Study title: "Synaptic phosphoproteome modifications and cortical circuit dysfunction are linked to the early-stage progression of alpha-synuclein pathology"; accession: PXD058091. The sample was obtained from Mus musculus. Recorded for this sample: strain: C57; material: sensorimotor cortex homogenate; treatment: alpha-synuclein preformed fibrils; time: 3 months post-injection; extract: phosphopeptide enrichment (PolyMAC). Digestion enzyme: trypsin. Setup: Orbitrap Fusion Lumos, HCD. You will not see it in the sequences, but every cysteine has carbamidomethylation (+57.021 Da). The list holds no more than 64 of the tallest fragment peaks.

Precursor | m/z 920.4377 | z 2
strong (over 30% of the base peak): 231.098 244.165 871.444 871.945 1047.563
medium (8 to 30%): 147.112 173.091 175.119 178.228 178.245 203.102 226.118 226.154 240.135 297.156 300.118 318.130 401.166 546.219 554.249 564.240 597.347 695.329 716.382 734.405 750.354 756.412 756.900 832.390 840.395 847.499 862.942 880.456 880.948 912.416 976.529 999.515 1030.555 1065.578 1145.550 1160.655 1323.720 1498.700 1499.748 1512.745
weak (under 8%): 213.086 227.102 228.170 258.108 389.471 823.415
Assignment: TESTYLAEIHRQS[Phospho]PK
Estimated confidence: very high, 99%
Molecular formula: C76H123N22O29P
Calculated mass: 1838.8564 Da
Mass error: +2.4 ppm
Intensity explained: 64%
Cleavages seen: 7 of 14
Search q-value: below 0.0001
Species: Mus musculus
Assigned peaks: 147.11 = y1 | 244.17 = y2 | 832.39 = y6 | 231.10 = b2 | 318.13 = b3 | 695.33 = b6 | 1145.55 = b10 | 226.15 = y2-H2O | 597.35 = y5-H3PO4 | 734.41 = y6-H3PO4 | 847.50 = y7-H3PO4 | 976.53 = y8-H3PO4 | 1047.56 = y9-H3PO4 | 1160.66 = y10-H3PO4 | 1323.72 = y11-H3PO4 | 756.41 = y13-H3PO4^2 | 213.09 = b2-H2O | 300.12 = b3-H2O | 401.17 = b4-H2O | 564.24 = b5-H2O | 1498.70 = b13-H3PO4 | 203.10 = a2 | 871.44 = precursor-H3PO4^2 | 871.95 = precursor-H3PO4^2 M+1